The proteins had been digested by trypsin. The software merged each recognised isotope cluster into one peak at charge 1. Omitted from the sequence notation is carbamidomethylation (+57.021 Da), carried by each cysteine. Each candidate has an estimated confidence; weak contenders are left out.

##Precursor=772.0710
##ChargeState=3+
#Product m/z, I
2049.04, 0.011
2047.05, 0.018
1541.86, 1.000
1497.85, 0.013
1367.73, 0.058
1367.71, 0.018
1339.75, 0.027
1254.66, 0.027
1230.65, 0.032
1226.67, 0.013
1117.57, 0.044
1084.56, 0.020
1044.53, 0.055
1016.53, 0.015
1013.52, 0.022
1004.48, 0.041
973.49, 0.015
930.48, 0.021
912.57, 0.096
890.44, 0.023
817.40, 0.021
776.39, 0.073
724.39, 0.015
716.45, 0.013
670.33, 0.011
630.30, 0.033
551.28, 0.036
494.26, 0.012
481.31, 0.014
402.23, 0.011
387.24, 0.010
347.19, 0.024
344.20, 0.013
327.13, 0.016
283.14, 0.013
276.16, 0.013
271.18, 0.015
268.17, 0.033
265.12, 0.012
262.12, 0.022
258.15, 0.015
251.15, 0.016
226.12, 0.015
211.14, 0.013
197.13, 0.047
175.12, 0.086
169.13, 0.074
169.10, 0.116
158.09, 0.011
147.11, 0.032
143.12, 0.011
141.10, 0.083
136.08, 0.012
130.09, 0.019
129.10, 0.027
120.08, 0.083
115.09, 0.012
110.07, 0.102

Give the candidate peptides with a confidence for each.
APVFNFSALHLINNPQGFAEK
Confidence: very high

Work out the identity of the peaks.
imm. H (110.07), imm. F (120.08), y1-H2O (129.10), y1-NH3 (130.09), a2 (141.10), y1 (147.11), b2 (169.10), y2-H2O (258.15), b3 (268.17), y2 (276.16), int. PQG (283.14), int. PVF (344.20), y3 (347.19), y4 (494.26), y5 (551.28), y7 (776.39), y8 (890.44), b9-NH3 (930.48), y9 (1004.48), b10 (1084.56), y10 (1117.57), y11 (1230.65), y12 (1367.71), y18 (2047.05)

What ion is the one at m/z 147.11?
The annotation at m/z 147.11 is y1, which stands for the last residue (K), charge 1+.

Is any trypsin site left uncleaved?
Zero missed sites.

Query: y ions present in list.
y1, y2, y3, y4, y5, y7, y8, y9, y10, y11, y12 and y18.